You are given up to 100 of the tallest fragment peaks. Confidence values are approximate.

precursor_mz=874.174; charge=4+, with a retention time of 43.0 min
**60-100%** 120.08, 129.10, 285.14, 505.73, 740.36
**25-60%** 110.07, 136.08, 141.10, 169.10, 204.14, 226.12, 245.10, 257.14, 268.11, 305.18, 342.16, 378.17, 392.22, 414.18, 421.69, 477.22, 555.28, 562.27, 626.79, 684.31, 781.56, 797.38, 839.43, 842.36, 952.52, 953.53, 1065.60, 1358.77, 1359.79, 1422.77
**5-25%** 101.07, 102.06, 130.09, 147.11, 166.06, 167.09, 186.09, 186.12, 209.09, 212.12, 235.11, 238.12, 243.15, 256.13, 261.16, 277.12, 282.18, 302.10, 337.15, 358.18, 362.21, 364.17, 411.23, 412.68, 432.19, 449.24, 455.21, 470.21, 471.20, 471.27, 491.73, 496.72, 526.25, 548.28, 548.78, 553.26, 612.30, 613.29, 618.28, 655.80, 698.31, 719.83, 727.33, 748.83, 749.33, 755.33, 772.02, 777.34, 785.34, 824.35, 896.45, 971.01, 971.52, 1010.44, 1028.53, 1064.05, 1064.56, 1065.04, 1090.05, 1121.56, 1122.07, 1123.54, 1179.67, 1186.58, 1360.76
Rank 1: (+57.02)-FHEFHSPALEDADFENKPM(+15.99)ILLVGQYSTGK - 25% or FHE(+57.02)FHSPALEDADFENKPM(+15.99)ILLVGQYSTGK - 20% or FHEFH(+57.02)SPALEDADFENKPM(+15.99)ILLVGQYSTGK - 20% or FH(+57.02)EFHSPALEDADFENKPM(+15.99)ILLVGQYSTGK - 10%
The site of the modification is ambiguous.
Precursor neutral mass: 3492.667 Da
Peaks accounted for (top candidate):
| m/z | ion |
|---|---|
| 285.14 | int FH |
| 740.36 | y7 |
| 505.73 | b8++ |
| 129.10 | y1-H2O |
| 120.08 | imm F |
| 839.43 | y8 |
| 110.07 | imm H |
| 952.52 | y9 |
| 684.31 | b11++ |
| 204.14 | y2 |
| 392.22 | y4 |
| 342.16 | b2 |
| 562.27 | b9++ |
| 169.10 | int PA |
| 842.36 | b6 |
| 136.08 | imm Y |
| 421.69 | b6++ |
| 1422.77 | y13 |
| 245.10 | int PM(+15.99) |
| 305.18 | y3 |
| 1358.77 | y13-CH4SO |
| 378.17 | b5++ |
| 626.79 | b10++ |
| 1065.60 | y10 |
| 141.10 | int PA-CO |
| 414.18 | int HEF |
| 555.28 | y5 |
| 257.14 | int FH-CO |
| 243.15 | int NK |
| 777.34 | b13++ |
| 1122.07 | y20++ isotope |
| 471.20 | b3 |
| 755.33 | b5 |
| 147.11 | y1 |
| 358.18 | int PM(+15.99)I |
| 1064.56 | y19++ isotope |
| 719.83 | b12++ |
| 256.13 | int SPA |
| 186.12 | y2-H2O |
| 470.21 | b7++ |
| 130.09 | y1-NH3 |
| 102.06 | imm E |
| 282.18 | int PAL |
| 186.09 | int GQ |
| 471.27 | int PM(+15.99)IL |
| 618.28 | b4 |
| 1121.56 | y20++ |
| 496.72 | b8-H2O++ |
| 412.68 | b6-H2O++ |
| 1028.53 | y18++ |
| 1064.05 | y19++ |
| 277.12 | int EF |
| 824.35 | b6-H2O |
| 1123.54 | b9 |
| 101.07 | imm Q |
| 302.10 | int DAD |
| 526.25 | int PALED |
| 411.23 | int PALE |
| 238.12 | int SPA-H2O |
| 553.26 | b9-H2O++ |

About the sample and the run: The specimen is from Homo sapiens. Sample conditions: strain: HEK293T; material: cell lysate; genotype: Flag empty vector; treatment: bait: none (Flag empty vector control); extract: anti-FLAG M2 immunoprecipitation, whole gel lane. Protease for the digest: trypsin. Instrument and fragmentation method: Q Exactive HF, HCD.